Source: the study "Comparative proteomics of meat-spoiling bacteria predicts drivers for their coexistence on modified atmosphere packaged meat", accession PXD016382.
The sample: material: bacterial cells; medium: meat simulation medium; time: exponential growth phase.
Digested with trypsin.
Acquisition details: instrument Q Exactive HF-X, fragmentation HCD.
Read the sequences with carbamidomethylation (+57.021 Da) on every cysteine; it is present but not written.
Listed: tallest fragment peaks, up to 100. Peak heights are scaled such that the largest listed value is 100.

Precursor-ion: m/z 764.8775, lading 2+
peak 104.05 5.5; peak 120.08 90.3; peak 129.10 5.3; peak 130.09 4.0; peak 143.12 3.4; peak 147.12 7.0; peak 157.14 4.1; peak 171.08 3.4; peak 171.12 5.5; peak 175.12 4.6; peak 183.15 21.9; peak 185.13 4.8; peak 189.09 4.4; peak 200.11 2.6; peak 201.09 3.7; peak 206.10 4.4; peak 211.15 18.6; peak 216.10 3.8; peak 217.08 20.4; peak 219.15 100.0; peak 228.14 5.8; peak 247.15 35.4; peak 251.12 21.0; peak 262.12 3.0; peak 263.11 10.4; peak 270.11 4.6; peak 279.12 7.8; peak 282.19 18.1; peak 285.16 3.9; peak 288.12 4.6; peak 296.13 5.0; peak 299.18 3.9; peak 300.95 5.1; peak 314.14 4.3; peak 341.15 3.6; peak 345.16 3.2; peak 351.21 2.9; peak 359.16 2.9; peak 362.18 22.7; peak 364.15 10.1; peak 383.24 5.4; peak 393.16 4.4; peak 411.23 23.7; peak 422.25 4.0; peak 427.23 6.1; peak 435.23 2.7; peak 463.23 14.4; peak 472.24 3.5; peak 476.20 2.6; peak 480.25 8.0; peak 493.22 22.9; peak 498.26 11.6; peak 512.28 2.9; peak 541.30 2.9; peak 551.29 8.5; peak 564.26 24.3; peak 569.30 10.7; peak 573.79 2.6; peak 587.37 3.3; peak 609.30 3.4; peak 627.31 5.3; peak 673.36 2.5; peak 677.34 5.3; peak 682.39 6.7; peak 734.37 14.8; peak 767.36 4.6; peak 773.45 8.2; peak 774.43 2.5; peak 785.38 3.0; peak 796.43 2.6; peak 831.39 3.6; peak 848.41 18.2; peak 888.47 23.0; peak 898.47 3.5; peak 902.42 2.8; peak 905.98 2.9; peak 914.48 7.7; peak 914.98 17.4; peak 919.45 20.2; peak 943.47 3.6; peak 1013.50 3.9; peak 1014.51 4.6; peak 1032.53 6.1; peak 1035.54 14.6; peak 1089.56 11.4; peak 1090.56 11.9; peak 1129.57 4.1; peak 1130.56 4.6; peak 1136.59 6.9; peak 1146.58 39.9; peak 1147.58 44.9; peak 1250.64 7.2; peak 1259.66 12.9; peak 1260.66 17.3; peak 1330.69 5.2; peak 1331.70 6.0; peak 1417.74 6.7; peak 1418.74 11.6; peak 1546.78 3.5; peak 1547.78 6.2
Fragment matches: 175.12 is y1 +R; 587.37 is y4 +WLL; 773.45 is y6 +GE; 888.47 is y7 +N[+0.9840]; 1035.54 is y8 +F; 1136.59 is y9 +T; 1250.64 is y10 +N; 279.12 is b2 +MF; 393.16 is b3 +N; 476.20 is b4-H2O; 251.12 is a2; 104.05 is Imm-M; 120.08 is Imm-F
Rank 1: MFNTFN[+0.9840]GEWLLR
Confidence in the match: 90%
Modified residues: deamidation on N6
Elemental formula: C71H101N17O19S
Intensity explained: 19%
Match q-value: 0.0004
Stretches of unproven order: M1-F2, G7-E8, W9-L11